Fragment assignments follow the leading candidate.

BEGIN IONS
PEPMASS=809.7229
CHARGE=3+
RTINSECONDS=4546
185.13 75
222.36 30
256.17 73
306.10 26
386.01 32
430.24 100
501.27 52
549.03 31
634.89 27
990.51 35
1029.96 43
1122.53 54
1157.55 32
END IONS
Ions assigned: y4 (430.24) | y5 +A (501.27) | y9 (990.51) | y20²⁺ (1029.96) | y23²⁺ +AAL (1157.55) | b2 +LA (185.13) | b3 +A (256.17)
Interpretation: LAALNSIGSHGDDGEFDQVAPGTR, highly likely, 90%
Formula: C102H159N31O38; Mass error: +0.3 ppm; Share of listed intensity explained: 67%; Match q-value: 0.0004; Neutral mass: 2426.147 Da

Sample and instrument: The study's record names Ramazzottius varieornatus and Hypsibius exemplaris. Recorded for this sample: material: storage cells; treatment: starved 48 h. The protein sample was treated with trypsin for digestion. Run on Orbitrap Exploris 480, fragmented with HCD.